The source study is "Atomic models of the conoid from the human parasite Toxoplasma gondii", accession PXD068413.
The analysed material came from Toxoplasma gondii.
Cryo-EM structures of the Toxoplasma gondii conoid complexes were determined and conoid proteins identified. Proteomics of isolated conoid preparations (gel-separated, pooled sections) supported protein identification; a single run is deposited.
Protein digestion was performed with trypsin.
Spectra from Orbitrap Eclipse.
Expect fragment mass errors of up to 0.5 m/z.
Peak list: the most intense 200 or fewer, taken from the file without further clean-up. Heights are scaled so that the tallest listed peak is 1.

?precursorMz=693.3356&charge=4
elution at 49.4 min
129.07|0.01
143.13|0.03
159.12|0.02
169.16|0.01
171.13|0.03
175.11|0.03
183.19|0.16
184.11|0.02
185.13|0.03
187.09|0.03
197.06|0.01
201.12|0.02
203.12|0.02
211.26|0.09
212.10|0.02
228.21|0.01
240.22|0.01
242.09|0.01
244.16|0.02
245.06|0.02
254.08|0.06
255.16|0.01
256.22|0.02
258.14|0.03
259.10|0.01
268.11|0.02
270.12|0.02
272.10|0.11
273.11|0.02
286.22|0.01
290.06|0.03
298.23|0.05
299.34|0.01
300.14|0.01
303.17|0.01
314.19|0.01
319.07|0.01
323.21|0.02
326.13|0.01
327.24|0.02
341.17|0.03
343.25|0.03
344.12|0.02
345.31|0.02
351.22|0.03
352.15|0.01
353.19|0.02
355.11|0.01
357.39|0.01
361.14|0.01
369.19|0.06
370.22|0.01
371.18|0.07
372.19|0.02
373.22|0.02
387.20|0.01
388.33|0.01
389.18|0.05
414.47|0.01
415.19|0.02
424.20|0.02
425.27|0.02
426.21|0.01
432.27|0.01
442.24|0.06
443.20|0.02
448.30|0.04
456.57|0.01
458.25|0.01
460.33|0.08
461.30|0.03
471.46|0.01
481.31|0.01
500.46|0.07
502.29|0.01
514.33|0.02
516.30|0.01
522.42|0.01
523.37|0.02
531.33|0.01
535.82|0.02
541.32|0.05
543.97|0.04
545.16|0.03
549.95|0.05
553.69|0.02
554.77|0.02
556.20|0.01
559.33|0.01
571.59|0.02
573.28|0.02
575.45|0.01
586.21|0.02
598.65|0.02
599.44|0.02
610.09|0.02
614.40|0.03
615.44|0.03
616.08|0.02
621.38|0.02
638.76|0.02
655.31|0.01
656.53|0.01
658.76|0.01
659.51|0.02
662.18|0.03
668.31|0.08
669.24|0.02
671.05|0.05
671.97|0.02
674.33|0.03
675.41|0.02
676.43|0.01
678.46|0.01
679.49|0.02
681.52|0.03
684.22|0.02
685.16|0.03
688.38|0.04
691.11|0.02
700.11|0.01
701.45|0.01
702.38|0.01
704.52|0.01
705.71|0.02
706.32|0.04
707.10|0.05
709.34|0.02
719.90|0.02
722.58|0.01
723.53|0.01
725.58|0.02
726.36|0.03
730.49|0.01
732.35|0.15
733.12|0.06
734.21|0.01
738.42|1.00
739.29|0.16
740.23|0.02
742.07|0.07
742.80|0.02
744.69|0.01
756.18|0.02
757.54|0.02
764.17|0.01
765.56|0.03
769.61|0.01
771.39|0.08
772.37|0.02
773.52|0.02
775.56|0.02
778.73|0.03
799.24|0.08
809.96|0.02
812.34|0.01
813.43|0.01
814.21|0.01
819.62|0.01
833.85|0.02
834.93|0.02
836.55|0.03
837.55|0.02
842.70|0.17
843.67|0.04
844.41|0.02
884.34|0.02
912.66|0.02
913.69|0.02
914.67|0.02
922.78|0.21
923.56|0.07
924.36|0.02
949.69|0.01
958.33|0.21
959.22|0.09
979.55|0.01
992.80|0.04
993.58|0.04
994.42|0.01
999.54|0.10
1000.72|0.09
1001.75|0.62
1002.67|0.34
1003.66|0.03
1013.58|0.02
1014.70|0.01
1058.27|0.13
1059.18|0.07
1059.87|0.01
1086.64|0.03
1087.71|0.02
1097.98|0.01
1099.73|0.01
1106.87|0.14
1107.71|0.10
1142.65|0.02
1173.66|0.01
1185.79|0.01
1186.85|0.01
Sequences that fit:
1) DSSVAVPLSAC[+57.0215]SNAALEHANRGDATTR, probability 0.99
PTMs: carbamidomethylation on C11
Chemical formula: C111H184N38O43S
Monoisotopic mass: 2769.3100 Da
Precursor error: +1.2 ppm
Share of listed intensity explained: 40%
Backbone bonds with an ion: 11 of 26
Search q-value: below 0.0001
Protein's organism: Toxoplasma gondii
Observed mass: 2769.313 Da
Order taken from the database: D1-S3, S12-N13, A14-D23, A24-R27
Fragment ions:
448.30  y4+
742.07  y14++
842.70  y16++
922.78  y17++
958.33  y18++
1001.75  y19++
668.31  y19+++
1058.27  y20++
1106.87  y21++
738.42  y21+++
771.39  y22+++
290.06  b3+
389.18  b4+
460.33  b5+
258.14  y2-H2O+
272.10  b3-H2O+
371.18  b4-H2O+
442.24  b5-H2O+
372.19  b4-H2O+ 13C
443.20  b5-H2O+ 13C
461.30  b5+ 13C